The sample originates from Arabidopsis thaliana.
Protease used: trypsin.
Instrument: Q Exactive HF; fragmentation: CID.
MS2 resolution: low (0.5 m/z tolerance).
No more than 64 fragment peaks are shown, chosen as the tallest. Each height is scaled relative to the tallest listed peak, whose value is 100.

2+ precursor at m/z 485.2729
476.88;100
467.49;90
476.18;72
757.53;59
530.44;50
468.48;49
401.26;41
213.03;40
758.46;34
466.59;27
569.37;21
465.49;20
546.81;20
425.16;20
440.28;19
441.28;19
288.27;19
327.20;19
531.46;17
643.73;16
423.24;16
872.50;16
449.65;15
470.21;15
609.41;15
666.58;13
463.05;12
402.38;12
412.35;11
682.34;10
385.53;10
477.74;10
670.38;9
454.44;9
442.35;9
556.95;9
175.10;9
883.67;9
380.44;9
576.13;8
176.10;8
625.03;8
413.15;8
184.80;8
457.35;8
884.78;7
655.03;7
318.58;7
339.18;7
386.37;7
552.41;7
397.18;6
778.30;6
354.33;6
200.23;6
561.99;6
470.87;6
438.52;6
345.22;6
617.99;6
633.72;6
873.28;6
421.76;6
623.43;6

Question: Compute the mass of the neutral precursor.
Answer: Neutral mass = 2 × (m/z − 1.00728) = 968.531 Da.

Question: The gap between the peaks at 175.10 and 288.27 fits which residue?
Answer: A difference of 113.17 is observed; it matches leucine or isoleucine (L/I), residue mass 113.08.

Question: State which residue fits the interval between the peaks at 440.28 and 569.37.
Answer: Delta = 129.09; match: glutamate (E) (residue mass 129.04).

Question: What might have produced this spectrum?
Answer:
#1 PDNLEILR - 0.99

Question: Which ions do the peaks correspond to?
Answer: 175.10 -> y1 | 288.27 -> y2 | 401.26 -> y3 | 530.44 -> y4 | 757.53 -> y6 | 872.50 -> y7 | 213.03 -> b2 | 327.20 -> b3 | 440.28 -> b4 | 569.37 -> b5 | 682.34 -> b6 | 423.24 -> b4-NH3 | 552.41 -> b5-NH3 | 476.18 -> precursor-H2O(2+) | 402.38 -> y3+i | 531.46 -> y4+i | 758.46 -> y6+i

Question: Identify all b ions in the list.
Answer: b2, b3, b4, b5 and b6.